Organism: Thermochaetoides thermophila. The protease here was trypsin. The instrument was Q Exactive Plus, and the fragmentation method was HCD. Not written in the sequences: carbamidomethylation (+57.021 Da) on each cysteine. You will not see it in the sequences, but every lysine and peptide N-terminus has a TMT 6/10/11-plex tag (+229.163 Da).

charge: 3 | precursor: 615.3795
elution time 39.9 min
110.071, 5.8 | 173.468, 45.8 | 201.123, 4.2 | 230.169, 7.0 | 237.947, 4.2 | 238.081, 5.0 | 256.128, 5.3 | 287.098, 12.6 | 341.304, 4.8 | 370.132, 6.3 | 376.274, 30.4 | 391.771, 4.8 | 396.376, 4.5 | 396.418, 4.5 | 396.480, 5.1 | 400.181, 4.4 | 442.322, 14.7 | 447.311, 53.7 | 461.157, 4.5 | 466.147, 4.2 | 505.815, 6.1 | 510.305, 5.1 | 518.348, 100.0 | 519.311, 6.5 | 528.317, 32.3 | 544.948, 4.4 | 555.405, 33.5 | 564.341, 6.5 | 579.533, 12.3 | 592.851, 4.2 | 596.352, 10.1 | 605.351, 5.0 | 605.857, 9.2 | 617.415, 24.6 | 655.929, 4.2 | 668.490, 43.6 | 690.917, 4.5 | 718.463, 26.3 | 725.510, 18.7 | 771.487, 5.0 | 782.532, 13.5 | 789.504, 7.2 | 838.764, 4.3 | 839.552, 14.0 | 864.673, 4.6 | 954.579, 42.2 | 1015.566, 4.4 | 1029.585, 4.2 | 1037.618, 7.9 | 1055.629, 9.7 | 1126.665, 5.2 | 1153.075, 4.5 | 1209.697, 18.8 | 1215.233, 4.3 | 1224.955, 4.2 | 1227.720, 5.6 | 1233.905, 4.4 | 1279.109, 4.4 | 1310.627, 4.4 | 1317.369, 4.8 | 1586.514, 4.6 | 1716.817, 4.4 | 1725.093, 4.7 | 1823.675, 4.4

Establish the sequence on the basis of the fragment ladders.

The 3+ precursor at m/z 615.3795 corresponds to a neutral mass of 1843.117 Da.

From the C-terminus, the y series, with water plus one proton (19.018) as its origin:
y1 376.274: +357.256 = K(+229.16)
y2 447.311: +71.037 = A
y3 518.348: +71.037 = A
y4 617.415: +99.067 = V
y5 718.463: +101.048 = T
y6 789.504: +71.041 = A
Whole peptide (MH+) minus the last y ion: 1054.62 = a gap, left open

b series, reading in from the N-terminus, initial value a proton (1.007):
b2 442.322: +441.315 = possibly L/I + V, after taking off the terminal +229.16 (order not shown)
b3 555.405: +113.083 = L/I
b4 668.490: +113.085 = L/I
b5 725.510: +57.020 = G
b6 782.532: +57.022 = G
b7 839.552: +57.020 = G
b8 954.579: +115.027 = D
b9 1055.629: +101.050 = T
b10 1126.665: +71.036 = A
b11 1227.720: +101.055 = T

These steps get as far as {441.315}LLGGGDTATVAAK, leaving the gaps open. L is written for L/I.

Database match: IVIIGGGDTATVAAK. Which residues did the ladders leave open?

Gap 441.315 -> (+229.16)-IV (441.315)
Whole peptide: calculated 1843.118 Da, measured 1843.117.

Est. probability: 99%
Peak annotations:
  201.123 internal TV
  230.169 cleaved tag
  287.098 internal GGGD
  376.274 y1
  442.322 b2
  447.311 y2
  518.348 y3
  555.405 b3
  617.415 y4
  668.490 b4
  718.463 y5
  725.510 b5
  771.487 y6-H2O
  782.532 b6
  789.504 y6
  839.552 b7
  954.579 b8
  1037.618 b9-H2O
  1055.629 b9
  1126.665 b10
  1209.697 b11-H2O
  1227.720 b11